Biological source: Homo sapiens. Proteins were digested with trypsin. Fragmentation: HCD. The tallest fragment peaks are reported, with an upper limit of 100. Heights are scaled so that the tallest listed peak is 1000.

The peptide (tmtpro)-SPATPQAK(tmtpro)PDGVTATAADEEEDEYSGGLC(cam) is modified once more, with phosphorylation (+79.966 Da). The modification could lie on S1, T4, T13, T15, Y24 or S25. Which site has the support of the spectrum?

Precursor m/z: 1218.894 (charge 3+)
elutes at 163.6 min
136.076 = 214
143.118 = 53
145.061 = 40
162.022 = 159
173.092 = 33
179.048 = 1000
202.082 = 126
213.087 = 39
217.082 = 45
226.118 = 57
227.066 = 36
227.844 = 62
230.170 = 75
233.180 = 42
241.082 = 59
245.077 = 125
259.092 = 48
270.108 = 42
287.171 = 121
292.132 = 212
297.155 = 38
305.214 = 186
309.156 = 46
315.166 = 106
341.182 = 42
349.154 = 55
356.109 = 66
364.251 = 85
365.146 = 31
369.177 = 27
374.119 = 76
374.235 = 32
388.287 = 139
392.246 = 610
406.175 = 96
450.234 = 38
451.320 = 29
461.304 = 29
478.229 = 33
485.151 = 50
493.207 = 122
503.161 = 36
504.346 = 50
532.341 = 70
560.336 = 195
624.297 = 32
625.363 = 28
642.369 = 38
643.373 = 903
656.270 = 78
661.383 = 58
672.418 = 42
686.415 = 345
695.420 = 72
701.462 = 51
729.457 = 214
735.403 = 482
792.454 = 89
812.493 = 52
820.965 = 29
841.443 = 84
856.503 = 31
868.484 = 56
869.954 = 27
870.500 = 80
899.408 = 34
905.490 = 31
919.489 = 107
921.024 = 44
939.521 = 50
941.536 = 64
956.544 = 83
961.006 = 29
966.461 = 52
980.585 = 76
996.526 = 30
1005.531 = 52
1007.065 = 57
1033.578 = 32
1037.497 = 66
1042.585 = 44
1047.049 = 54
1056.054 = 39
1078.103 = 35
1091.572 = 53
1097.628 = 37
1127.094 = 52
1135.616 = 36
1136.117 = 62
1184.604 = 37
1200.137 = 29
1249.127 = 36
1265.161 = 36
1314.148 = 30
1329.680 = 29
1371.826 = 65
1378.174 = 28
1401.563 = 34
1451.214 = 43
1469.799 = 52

What is seen for b1+ at 392.246 and b3+ at 560.336 fits T4 and does not fit S1. The observation of b8++ at 735.403, b10++ at 841.443 and b12++ at 919.489 is consistent with T4 and inconsistent with T13. It is T4, and not T15, that fits b8++ at 735.403, b10++ at 841.443 and b12++ at 919.489. The modification lies on T4, hence (tmtpro)-SPAT(ph)PQAK(tmtpro)PDGVTATAADEEEDEYSGGLC(cam).

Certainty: 99%
What each peak is:
| m/z | ion |
|---|---|
| 136.08 | Y immonium |
| 145.06 | int SG |
| 173.09 | int TA |
| 179.05 | y1+ |
| 202.08 | int SGG |
| 213.09 | int PD |
| 217.08 | int DE-CO |
| 226.12 | int PQ |
| 227.07 | int DE-H2O |
| 241.08 | int EE-H2O |
| 245.08 | int DE |
| 259.09 | int EE |
| 270.11 | int PDG |
| 292.13 | y2+ |
| 297.16 | int PQA |
| 305.21 | cleaved tag |
| 315.17 | int ATAA |
| 349.15 | y3+ |
| 356.11 | int DEE-H2O |
| 364.25 | a1+ |
| 365.15 | int YSGG |
| 369.18 | int PDGV |
| 374.12 | int DEE |
| 392.25 | b1+ |
| 406.18 | y4+ |
| 461.30 | a2+ |
| 493.21 | y5+ |
| 503.16 | int DEEE |
| 504.35 | int AK(tmtpro) |
| 532.34 | a3+ |
| 560.34 | b3+ |
| 643.37 | b4-H3PO4+ |
| 656.27 | y6+ |
| 686.42 | b8-H3PO4++ |
| 729.46 | int PQAK(tmtpro) |
| 735.40 | b8++ |
| 792.45 | b10-H3PO4++ |
| 820.97 | b11-H3PO4++ |
| 841.44 | b10++ |
| 868.48 | b6-H3PO4+ |
| 869.95 | b11++ |
| 870.50 | b12-H3PO4++ |
| 919.49 | b12++ |
| 921.02 | b13-H3PO4++ |
| 939.52 | b7-H3PO4+ |
| 941.54 | int PQAK(tmtpro)PD |
| 956.54 | b14-H3PO4++ |
| 961.01 | b13-H2O++ |
| 966.46 | b6+ |
| 996.53 | b14-H2O++ |
| 1005.53 | b14++ |
| 1007.07 | b15-H3PO4++ |
| 1037.50 | b7+ |
| 1042.59 | b16-H3PO4++ |
| 1047.05 | b15-H2O++ |
| 1056.05 | b15++ |
| 1078.10 | b17-H3PO4++ |
| 1091.57 | b16++ |
| 1127.09 | b17++ |
| 1135.62 | b18-H3PO4++ |
| 1136.12 | b18-H3PO4++ M+1 |
| 1184.60 | b18++ |
| 1200.14 | b19-H3PO4++ |
| 1249.13 | b19++ |
| 1371.83 | b8-H3PO4+ |
| 1378.17 | b21++ |
| 1451.21 | b23-H3PO4++ |
| 1469.80 | b8+ |